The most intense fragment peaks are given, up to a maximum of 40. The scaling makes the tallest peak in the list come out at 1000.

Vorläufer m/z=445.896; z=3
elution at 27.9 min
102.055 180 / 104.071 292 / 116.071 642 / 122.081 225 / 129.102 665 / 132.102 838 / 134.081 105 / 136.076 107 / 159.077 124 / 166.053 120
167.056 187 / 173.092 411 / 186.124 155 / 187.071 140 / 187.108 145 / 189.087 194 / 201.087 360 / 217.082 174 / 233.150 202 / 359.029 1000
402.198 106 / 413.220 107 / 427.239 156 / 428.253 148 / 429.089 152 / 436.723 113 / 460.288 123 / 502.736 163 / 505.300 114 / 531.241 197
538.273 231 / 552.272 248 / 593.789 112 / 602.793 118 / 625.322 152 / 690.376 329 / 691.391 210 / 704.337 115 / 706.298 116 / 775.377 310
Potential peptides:
1) SEKGESSGKNVTL, probability 0.99
Intensity explained: 32%
Bonds covered: 7 of 12
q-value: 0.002
From protein: Large ribosomal subunit protein uL4 (RPL4, P36578)
Location: 12-24
Organism: Homo sapiens
Peak identities:
* 102.055 = immonium E
* 132.102 = y1+
* 173.092 = b3++
* 189.087 = a2+
* 217.082 = b2+
* 233.150 = y2+
* 402.198 = b4+
* 428.253 = y4-H2O+
* 502.736 = b10++
* 531.241 = b5+
* 552.272 = b11++
* 593.789 = b12-H2O++
* 602.793 = b12++

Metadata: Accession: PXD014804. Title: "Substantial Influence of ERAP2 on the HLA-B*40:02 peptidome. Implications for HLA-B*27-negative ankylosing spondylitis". Sample from Homo sapiens. The sample: strain: HMy2.C1R transfected with HLA-B*40:02; material: B lymphoblastoid cells; extract: HLA class I-bound peptides (W6/32 immunoaffinity, acid elution). Data were acquired on peptides that had not been treated with a protease. The instrument was Q Exactive, and the fragmentation method was HCD.